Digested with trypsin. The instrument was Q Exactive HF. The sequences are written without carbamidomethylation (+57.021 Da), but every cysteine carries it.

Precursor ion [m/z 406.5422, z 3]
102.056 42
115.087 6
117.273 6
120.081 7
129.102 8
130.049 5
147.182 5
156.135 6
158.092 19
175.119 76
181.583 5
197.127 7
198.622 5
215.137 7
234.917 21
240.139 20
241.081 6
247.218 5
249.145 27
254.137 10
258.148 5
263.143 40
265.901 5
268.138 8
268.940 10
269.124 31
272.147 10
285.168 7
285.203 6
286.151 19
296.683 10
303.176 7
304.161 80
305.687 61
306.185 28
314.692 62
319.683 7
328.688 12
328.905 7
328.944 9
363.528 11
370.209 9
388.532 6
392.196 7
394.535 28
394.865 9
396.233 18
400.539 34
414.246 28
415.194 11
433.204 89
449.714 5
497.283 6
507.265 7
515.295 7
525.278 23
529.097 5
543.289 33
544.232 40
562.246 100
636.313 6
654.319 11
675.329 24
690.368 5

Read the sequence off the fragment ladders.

Neutral mass 1216.605 Da (precursor m/z 406.5422, 3+).

y series, reading in from the C-terminus, initial value water plus a proton (19.018):
y1 175.119: +156.101 = R
y2 304.161: +129.042 = E
y3 433.204: +129.043 = E
y4 562.246: +129.042 = E
y5 675.329: +113.083 = L/I
Remaining mass between the last y ion and MH+: 542.28 = a gap that this step does not resolve

b series, N-terminal residue first, counted from a proton (1.007):
b2 286.151: +285.144 = a gap, perhaps E + R, or V + W
b3 414.246: +128.095 = K
b4 543.289: +129.043 = E

Putting the steps together: [gap 285.144]KELEEER. This is not a full sequence. Any L could be I.

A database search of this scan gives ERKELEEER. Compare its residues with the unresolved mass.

285.144: ER, 285.144 by calculation
Whole peptide: calculated 1216.605 Da, measured 1216.605.

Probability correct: 99%
Ions assigned: [(102.056, "a1"), (158.092, "y1-NH3"), (175.119, "y1"), (198.622, "b3-H2O++"), (263.143, "b4-H2O++"), (268.138, "b2-H2O"), (269.124, "b2-NH3"), (272.147, "b4++"), (285.203, "internal-RK"), (286.151, "b2"), (304.161, "y2"), (319.683, "b5-H2O++"), (328.688, "b5++"), (363.528, "y8+++"), (396.233, "b3-H2O"), (400.539, "parent-H2O+++"), (414.246, "b3"), (415.194, "y3-H2O"), (433.204, "y3"), (515.295, "a4"), (525.278, "b4-H2O"), (543.289, "b4"), (544.232, "y4-H2O"), (562.246, "y4"), (675.329, "y5")]